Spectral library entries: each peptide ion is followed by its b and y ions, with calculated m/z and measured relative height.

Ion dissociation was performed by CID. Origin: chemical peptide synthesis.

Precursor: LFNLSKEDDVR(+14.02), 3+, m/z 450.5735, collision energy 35
* 261.160 (9) "b2"
* 288.203 (7) "y2"
* 375.203 (3) "b3"
* 388.201 (2) "y6++"
* 403.230 (2) "y3"
* 416.732 (2) "b7++"
* 431.717 (15) "y7++"
* 474.245 (2) "b8++"
* 488.287 (10) "b4"
* 518.257 (2) "y4"
* 531.759 (1) "b9++"
* 545.280 (100) "y9++"
* 575.319 (1) "b5"
* 618.815 (13) "y10++"
* 647.299 (2) "y5"

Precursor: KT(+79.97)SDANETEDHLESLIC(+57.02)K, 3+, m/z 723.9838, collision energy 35
* 256.591 (2) "b4++"
* 292.110 (2) "b5++"
* 307.143 (62) "y2"
* 310.116 (20) "b2"
* 375.197 (3) "y6++"
* 397.148 (9) "b3"
* 413.653 (3) "b7++"
* 420.228 (25) "y3"
* 431.739 (3) "y7++"
* 464.176 (2) "b8++"
* 500.268 (81) "y8++"
* 512.175 (27) "b4"
* 528.698 (7) "b9++"
* 533.312 (17) "y4"
* 557.782 (58) "y9++"
* 583.212 (16) "b5"
* 586.211 (8) "b10++"
* 620.344 (75) "y5"
* 622.303 (25) "y10++"
* 654.741 (48) "b11++"
* 672.827 (69) "y11++"
* 697.255 (89) "b6"
* 711.283 (41) "b12++"
* 737.348 (18) "y12++"
* 749.386 (80) "y6"
* 775.804 (30) "b13++"
* 794.370 (35) "y13++"
* 819.320 (22) "b14++"
* 826.298 (39) "b7"
* 829.888 (100) "y14++"
* 862.470 (80) "y7"
* 875.862 (32) "b15++"
* 887.402 (28) "y15++"
* 927.346 (12) "b8"
* 930.918 (80) "y16++"
* 932.404 (62) "b16++"
* 999.529 (22) "y8"
* 1012.419 (36) "b17++"
* 1021.425 (18) "y17++"
* 1056.388 (14) "b9"
* 1114.556 (15) "y9"
* 1171.415 (17) "b10"
* 1243.599 (12) "y10"
* 1344.646 (6) "y11"
* 1473.689 (3) "y12"
* 1587.732 (1) "y13"
* 1637.633 (8) "b14"

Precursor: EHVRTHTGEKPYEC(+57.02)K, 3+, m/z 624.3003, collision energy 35
* 183.592 (2) "b3++"
* 218.597 (2) "y3++"
* 267.109 (9) "b2"
* 307.143 (53) "y2"
* 348.655 (11) "y5++"
* 366.177 (9) "b3"
* 380.696 (4) "b6++"
* 412.702 (11) "y6++"
* 431.220 (9) "b7++"
* 436.186 (13) "y3"
* 459.731 (4) "b8++"
* 505.734 (9) "y8++"
* 522.278 (13) "b4"
* 524.252 (18) "b9++"
* 556.258 (24) "y9++"
* 588.299 (47) "b10++"
* 599.249 (11) "y4"
* 623.326 (4) "b5"
* 624.788 (2) "y10++"
* 636.826 (4) "b11++"
* 675.311 (4) "y11++"
* 696.302 (100) "y5"
* 718.357 (7) "b12++"
* 753.362 (20) "y12++"
* 760.385 (24) "b6"
* 782.879 (96) "b13++"
* 802.896 (51) "y13++"
* 824.397 (16) "y6"
* 861.433 (11) "b7"
* 862.894 (31) "b14++"
* 918.454 (2) "b8"
* 953.440 (9) "y7"
* 1010.461 (18) "y8"
* 1047.497 (7) "b9"
* 1111.509 (11) "y9"
* 1175.592 (2) "b10"